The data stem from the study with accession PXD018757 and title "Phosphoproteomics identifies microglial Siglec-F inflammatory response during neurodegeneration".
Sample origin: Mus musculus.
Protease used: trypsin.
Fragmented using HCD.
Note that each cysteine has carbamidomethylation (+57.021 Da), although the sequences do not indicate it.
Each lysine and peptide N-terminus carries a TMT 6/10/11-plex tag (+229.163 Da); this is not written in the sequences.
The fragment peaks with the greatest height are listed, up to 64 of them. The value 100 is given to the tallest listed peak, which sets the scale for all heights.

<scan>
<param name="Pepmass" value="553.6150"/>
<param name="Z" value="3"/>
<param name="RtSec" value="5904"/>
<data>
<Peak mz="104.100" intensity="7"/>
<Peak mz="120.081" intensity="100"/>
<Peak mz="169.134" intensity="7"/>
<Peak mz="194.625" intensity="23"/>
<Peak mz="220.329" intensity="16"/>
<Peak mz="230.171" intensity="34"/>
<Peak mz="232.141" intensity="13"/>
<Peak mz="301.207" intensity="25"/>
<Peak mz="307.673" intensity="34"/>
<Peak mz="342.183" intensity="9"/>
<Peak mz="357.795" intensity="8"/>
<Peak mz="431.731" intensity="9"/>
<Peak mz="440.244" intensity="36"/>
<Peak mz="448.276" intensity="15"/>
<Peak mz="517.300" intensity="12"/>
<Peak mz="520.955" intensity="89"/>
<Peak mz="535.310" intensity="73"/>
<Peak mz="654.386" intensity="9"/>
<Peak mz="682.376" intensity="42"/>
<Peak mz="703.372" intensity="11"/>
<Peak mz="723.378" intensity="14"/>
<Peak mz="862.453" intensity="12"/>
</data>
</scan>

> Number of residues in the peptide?
12 residues in total.

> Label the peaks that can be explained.
y2 +GR 232.141, y3++ +R 194.625, y5++ +PE 307.673, b1 +A 301.207, b2 +F 448.276, b3 +S 535.310, b4 +F 682.376, y6-H3PO4++ 342.183, y8-H3PO4++ 440.244, b3-H2O 517.300, a4 654.386, precursor-H3PO4+++ 520.955, imm. F 120.081, tag ion 230.171

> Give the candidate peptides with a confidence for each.
AFSFPVS[+79.9663]PERGR
Conf.: 99%

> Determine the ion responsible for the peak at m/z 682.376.
Ion: b4. m/z: 682.376. Corresponds to the first 4 residues (AFSF), charge 1+.

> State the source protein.
Dapper homolog 3 (Dact3, Q0PHV7), residues 4 to 15.

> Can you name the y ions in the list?
y2, y3 and y5.